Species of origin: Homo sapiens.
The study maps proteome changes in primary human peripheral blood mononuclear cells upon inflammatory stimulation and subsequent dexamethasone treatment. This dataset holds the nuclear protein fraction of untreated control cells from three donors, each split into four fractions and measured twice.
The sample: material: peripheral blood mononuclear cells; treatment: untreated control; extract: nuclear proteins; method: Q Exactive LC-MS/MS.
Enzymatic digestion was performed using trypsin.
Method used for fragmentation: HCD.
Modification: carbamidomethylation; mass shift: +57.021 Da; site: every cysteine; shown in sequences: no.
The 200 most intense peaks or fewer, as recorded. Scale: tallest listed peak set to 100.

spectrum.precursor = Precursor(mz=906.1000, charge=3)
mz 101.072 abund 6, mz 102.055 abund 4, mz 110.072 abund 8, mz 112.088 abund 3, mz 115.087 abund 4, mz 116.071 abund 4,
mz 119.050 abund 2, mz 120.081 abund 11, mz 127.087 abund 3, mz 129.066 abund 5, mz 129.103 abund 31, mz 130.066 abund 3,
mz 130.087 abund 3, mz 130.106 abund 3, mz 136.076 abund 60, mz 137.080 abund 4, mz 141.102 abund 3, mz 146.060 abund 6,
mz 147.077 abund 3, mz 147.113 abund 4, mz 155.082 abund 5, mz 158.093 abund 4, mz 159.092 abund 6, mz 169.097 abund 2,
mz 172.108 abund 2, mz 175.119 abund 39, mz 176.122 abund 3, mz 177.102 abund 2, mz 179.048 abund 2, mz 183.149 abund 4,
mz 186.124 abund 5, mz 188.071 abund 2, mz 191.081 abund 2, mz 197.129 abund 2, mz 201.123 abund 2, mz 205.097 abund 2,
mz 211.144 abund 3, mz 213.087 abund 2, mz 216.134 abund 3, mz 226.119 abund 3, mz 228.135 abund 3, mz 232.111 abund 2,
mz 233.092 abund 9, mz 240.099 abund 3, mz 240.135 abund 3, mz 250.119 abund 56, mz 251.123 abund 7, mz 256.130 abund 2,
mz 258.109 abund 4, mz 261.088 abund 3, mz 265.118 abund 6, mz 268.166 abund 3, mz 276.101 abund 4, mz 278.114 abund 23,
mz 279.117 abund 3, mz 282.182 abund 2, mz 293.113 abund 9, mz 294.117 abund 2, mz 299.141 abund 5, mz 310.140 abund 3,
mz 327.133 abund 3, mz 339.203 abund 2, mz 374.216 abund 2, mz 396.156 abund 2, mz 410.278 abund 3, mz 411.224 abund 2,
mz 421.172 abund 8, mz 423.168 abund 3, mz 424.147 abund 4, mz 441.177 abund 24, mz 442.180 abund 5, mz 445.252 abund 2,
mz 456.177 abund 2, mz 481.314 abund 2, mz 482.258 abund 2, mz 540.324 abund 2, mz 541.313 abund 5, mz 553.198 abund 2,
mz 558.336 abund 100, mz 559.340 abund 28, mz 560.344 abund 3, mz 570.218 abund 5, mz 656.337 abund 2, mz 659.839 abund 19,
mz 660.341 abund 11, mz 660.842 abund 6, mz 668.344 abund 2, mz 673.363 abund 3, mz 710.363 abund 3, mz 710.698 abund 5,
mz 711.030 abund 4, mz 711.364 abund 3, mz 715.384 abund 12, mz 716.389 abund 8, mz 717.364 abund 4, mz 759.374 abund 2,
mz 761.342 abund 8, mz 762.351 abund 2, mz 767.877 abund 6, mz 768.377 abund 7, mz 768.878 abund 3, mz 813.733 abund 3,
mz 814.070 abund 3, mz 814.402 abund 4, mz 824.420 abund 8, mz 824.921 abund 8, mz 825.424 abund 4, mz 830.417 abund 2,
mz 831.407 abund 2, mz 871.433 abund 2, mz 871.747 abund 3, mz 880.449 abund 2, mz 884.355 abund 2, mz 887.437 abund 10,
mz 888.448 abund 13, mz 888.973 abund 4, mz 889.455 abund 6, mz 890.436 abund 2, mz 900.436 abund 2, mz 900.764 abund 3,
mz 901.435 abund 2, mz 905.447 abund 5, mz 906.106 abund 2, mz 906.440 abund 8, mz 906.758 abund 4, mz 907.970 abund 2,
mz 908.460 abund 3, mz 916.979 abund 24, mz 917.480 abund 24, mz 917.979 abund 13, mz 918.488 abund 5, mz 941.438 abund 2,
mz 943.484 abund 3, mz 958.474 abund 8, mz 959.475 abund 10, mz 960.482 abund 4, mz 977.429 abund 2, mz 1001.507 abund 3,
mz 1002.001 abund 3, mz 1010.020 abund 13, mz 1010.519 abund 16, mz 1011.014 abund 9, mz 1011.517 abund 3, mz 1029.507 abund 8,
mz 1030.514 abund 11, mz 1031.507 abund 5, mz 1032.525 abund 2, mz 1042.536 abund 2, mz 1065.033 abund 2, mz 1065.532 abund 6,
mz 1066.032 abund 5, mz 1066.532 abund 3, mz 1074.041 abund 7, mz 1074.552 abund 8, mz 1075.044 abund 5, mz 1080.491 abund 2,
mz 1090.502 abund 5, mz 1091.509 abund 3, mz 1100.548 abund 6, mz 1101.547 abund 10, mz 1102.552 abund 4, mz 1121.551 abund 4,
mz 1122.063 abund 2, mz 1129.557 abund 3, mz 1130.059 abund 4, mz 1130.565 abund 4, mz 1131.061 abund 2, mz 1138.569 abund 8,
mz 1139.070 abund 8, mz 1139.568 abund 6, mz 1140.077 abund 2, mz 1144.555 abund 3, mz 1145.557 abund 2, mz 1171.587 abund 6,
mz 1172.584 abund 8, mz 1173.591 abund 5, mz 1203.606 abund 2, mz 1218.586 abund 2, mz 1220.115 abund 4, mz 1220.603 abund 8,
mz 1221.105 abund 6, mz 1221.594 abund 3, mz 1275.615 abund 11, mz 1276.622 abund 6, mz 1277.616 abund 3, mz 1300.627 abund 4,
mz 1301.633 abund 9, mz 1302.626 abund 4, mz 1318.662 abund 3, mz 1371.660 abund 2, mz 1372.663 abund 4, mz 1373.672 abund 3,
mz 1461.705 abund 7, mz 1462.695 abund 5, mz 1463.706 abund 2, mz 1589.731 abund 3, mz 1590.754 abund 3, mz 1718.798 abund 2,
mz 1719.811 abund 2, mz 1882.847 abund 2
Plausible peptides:
  NYYEQWGKLTDCVVMRDPASKR - very strong, 99%
Modified residues: only the fixed ones
Elemental formula: C118H182N34O36S2
Monoisotopic mass: 2715.2897 Da
Precursor error: -4.3 ppm
Explained intensity: 61%
Species: Homo sapiens
Measured neutral mass: 2715.278 Da
Stretches of unproven order: G7-K8, T10-D11, C12-R16, P18-K21
Annotation: Q immonium 101.07; E immonium 102.06; R-NH3 immonium 112.09; Y immonium 136.08; Y immonium iso1 137.08; internal PA-CO 141.10; y1-NH3 158.09; W immonium 159.09; internal PA 169.10; y1 175.12; y1 iso1 176.12; internal GK 186.12; internal DP 213.09; internal SK 216.13; internal EQ-H2O 240.10; a2 250.12; a2 iso1 251.12; internal PAS 256.13; internal EQ 258.11; b2-NH3 261.09; internal YE-CO 265.12; b2 278.11; b2 iso1 279.12; internal YE 293.11; internal YE iso1 294.12; internal YY-CO 299.14; internal YY 327.13; internal YEQ 421.17; b3-H2O 423.17; b3-NH3 424.15; b3 441.18; b3 iso1 442.18; internal YYE 456.18; y5-H2O 540.32; y5-NH3 541.31; b4-NH3 553.20; y5 558.34; y5 iso1 559.34; y5 iso2 560.34; b4 570.22; y6-NH3 656.34; y11^2+ 659.84; y11^2+ iso1 660.34; y11^2+ iso2 660.84; y6 673.36; y13^2+ 767.88; y13^2+ iso1 768.38; y13^2+ iso2 768.88; y20^3+ 813.73; y20^3+ iso1 814.07; y20^3+ iso2 814.40; y14^2+ 824.42; y14^2+ iso1 824.92; y14^2+ iso2 825.42; b6 884.36; prec-NH3^3+ 900.44; prec-NH3^3+ iso1 900.76; prec^3+ 906.11; y16-H2O^2+ 907.97; y16-NH3^2+ 908.46; y16^2+ 916.98; y16^2+ iso1 917.48; y16^2+ iso2 917.98; y16^2+ iso3 918.49; y8-NH3 943.48; y17-NH3^2+ 1001.51; y17-NH3^2+ iso1 1002.00; y17^2+ 1010.02; y17^2+ iso1 1010.52; y17^2+ iso2 1011.01; y17^2+ iso3 1011.52; y18-H2O^2+ 1065.03; y18-NH3^2+ 1065.53; y18-NH3^2+ iso1 1066.03; y18-NH3^2+ iso2 1066.53; y18^2+ 1074.04; y18^2+ iso1 1074.55; y19-H2O^2+ 1129.56; y19-NH3^2+ 1130.06; y19-NH3^2+ iso1 1130.57; y19-NH3^2+ iso2 1131.06; y19^2+ 1138.57; y19^2+ iso1 1139.07; y19^2+ iso2 1139.57; y19^2+ iso3 1140.08; y21^2+ 1301.63; y11 1318.66